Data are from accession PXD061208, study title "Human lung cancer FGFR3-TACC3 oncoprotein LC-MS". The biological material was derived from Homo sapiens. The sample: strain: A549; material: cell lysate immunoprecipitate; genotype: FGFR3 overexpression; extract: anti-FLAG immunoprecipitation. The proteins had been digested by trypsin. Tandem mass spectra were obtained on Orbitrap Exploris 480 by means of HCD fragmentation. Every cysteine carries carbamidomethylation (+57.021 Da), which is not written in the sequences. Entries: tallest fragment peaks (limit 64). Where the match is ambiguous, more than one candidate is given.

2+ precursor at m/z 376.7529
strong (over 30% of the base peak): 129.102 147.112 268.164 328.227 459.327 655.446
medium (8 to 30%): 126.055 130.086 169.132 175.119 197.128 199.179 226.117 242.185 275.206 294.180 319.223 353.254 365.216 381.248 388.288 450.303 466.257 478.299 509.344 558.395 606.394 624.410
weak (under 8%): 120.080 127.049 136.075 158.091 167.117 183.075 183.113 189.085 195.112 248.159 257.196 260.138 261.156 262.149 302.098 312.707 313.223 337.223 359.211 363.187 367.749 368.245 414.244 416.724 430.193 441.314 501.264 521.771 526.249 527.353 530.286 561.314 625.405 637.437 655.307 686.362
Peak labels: 147.11 = y1; 275.21 = y2; 388.29 = y3; 459.33 = y4; 558.40 = y5; 655.45 = y6; 328.23 = y6 2+; 195.11 = b2; 294.18 = b3; 365.22 = b4; 478.30 = b5; 606.39 = b6; 129.10 = y1-H2O; 130.09 = y1-NH3; 257.20 = y2-H2O; 441.31 = y4-H2O; 167.12 = a2; 337.22 = a4; 450.30 = a5; 367.75 = parent-H2O 2+; 169.13 = int PV-CO; 197.13 = int PV; 242.19 = int LK; 268.16 = int PVA; 313.22 = int ALK; 381.25 = int PVAL; 509.34 = int PVALK
Likeliest peptide: PPVALKK
Conf.: 99%
Mods: none
Calculated monoisotopic mass: 751.4956 Da
Share of listed intensity explained: 74%
Backbone bonds with an ion: 6 of 6
From protein: SERPINE1 mRNA-binding protein 1 (SERBP1, Q8NC51)
Location: 97-103
Specificity: one end was not made by the enzyme
Order not shown by the fragments: none